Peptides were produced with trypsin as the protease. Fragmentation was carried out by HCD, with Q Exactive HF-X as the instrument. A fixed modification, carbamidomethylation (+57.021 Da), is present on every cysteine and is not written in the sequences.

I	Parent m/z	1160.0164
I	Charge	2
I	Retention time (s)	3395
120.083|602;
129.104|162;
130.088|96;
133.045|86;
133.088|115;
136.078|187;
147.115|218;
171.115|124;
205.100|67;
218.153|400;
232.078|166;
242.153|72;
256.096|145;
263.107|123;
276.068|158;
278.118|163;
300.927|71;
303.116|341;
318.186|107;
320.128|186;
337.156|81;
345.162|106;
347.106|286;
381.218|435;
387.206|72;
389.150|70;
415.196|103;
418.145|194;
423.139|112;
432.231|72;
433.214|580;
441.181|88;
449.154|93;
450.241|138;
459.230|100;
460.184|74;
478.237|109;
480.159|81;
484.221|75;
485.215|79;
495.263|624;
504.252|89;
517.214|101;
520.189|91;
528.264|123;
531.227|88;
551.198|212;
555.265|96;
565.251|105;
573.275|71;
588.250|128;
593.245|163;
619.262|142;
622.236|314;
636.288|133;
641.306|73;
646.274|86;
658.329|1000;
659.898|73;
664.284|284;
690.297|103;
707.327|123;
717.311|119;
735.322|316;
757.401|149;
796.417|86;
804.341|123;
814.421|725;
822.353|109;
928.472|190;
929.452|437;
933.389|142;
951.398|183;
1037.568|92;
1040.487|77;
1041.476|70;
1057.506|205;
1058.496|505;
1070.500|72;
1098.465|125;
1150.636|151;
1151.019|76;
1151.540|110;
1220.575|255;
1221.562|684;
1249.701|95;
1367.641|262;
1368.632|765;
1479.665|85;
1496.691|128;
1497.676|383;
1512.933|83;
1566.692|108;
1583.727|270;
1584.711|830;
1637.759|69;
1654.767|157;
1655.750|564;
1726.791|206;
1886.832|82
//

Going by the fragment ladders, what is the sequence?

Neutral precursor mass: 2318.018 Da, from m/z 1160.0164 at charge 2+.

y series, read from the C-terminus, beginning at water plus a proton (19.018):
y1 147.115: +128.097 = K
y2 218.153: +71.038 = A
y3 381.218: +163.065 = Y
y4 495.263: +114.045 = N
y5 658.329: +163.066 = Y
y6 757.401: +99.072 = V
y7 814.421: +57.020 = G
y8 929.452: +115.031 = tentatively D
y9 1058.496: +129.044 = E
y10 1221.562: +163.066 = Y
y11 1368.632: +147.070 = F
y12 1497.676: +129.044 = E
y13 1584.711: +87.035 = S
y14 1655.750: +71.039 = A
y15 1726.791: +71.041 = A
y16 1886.832: +160.041 = C(+57.02)
From the final y ion to the full peptide (MH+): 432.19 = residues not identified by this step

Stepping through the b ions from the N-terminus, beginning from a proton (1.007):
b2 171.115: +170.108 = a gap that fits A + V, or G + L/I (order open)
b3 318.186: +147.071 = F
b4 433.214: +115.028 = D
b5 593.245: +160.031 = C(+57.02)
b6 664.284: +71.039 = A
b7 735.322: +71.038 = A
b8 822.353: +87.031 = S
b9 951.398: +129.045 = E
b10 1098.465: +147.067 = F

Combined: [170.108]FDCAASEFYE[115.031]GVYNYAK. These steps give only the mass of each gap.

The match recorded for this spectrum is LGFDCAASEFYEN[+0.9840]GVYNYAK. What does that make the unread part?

LG weighs 170.106, for the gap of 170.108.
N[+0.9840] weighs 115.027, for the gap of 115.031.
Its calculated mass is 2317.984 Da, and the precursor gives 2318.018.

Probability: 98%
What each peak is: 658.33 y5 | 1584.71 y13 | 1368.63 y11 | 814.42 y7 | 1221.56 y10 | 495.26 y4 | 120.08 immonium F | 433.21 b4 | 1655.75 y14 | 1058.50 y9 | 929.45 y8 | 381.22 y3 | 218.15 y2 | 1497.68 y12 | 303.12 int(CAA) | 735.32 b7 | 347.11 int(DCA) | 664.28 b6 | 147.12 y1 | 1726.79 y15 | 418.15 int(DCAA) | 136.08 immonium Y | 320.13 int(GFD) | 951.40 b9 | 232.08 int(CA) | 593.25 b5 | 278.12 int(YN) | 129.10 y1-H2O | 276.07 int(DC) | 757.40 y6 | 933.39 b9-H2O | 636.29 a6 | 1098.47 b10 | 171.12 b2 | 707.33 a7 | 263.11 int(FD) | 804.34 b8-H2O | 717.31 b7-H2O | 423.14 int(FDC) | 478.24 y4-NH3 | 822.35 b8 | 1566.69 y13-H2O | 318.19 b3 | 565.25 a5 | 130.09 y1-NH3 | 441.18 int(YNY) | 133.05 immonium C(cam) | 646.27 b6-H2O | 1479.67 y12-H2O | 1886.83 y16 | 480.16 int(GFDC) | 1040.49 y9-H2O | 1151.02 p-H2O++ | 641.31 y5-NH3 | 1041.48 y9-NH3 | 205.10 int(GF)